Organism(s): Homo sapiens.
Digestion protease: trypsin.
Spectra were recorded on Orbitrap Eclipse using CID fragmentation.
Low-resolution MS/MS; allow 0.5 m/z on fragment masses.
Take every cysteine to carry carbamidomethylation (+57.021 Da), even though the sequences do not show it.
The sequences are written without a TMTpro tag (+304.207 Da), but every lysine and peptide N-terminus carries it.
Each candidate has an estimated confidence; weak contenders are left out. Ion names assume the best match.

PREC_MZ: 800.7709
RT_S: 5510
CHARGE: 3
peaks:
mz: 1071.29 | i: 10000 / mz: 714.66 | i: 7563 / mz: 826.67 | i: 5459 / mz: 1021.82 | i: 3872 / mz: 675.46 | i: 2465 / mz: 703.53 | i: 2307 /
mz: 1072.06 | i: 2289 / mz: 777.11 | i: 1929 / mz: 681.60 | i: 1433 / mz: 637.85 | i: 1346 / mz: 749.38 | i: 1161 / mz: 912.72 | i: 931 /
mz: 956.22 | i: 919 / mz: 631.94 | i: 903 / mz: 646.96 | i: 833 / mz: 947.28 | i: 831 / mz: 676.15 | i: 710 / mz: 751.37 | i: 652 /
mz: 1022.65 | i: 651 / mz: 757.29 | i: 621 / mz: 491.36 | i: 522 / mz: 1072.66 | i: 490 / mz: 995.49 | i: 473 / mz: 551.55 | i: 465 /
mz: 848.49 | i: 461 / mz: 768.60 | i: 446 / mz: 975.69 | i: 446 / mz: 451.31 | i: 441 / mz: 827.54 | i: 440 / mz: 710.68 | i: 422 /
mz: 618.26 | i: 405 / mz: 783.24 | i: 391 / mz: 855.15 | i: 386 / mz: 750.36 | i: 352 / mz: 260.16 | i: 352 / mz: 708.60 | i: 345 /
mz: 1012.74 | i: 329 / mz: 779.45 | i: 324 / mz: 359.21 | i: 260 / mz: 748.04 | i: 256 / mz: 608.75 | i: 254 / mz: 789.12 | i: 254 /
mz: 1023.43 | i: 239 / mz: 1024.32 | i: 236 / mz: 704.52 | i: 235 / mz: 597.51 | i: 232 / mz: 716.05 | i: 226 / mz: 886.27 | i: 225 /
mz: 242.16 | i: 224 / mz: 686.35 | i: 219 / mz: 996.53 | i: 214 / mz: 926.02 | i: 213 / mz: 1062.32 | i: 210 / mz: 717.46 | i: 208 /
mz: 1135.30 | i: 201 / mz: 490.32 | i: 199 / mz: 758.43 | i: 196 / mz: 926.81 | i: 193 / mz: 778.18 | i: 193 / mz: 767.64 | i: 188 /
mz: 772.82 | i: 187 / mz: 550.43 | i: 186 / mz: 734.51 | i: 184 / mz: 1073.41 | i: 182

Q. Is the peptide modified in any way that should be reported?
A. No reportable modification.

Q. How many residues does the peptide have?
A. Residue count: 16.

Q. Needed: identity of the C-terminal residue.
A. L/I (leucine or isoleucine).

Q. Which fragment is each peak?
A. 260.16 [y2]; 359.21 [y3]; 490.32 [y4]; 749.38 [y7]; 848.49 [y8]; 995.49 [y9]; 491.36 [b3++]; 597.51 [b5++]; 646.96 [b6++]; 703.53 [b7++]; 777.11 [b8++]; 826.67 [b9++]; 855.15 [b10++]; 912.72 [b11++]; 956.22 [b12++]; 1021.82 [b13++]; 1071.29 [b14++]; 1135.30 [b15++]; 242.16 [y2-H2O]; 675.46 [y6-NH3]; 947.28 [b12-H2O++]; 750.36 [y7 13C]; 996.53 [y9 13C]

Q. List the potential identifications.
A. DKEPDVLFVGDSMVQL (near certain)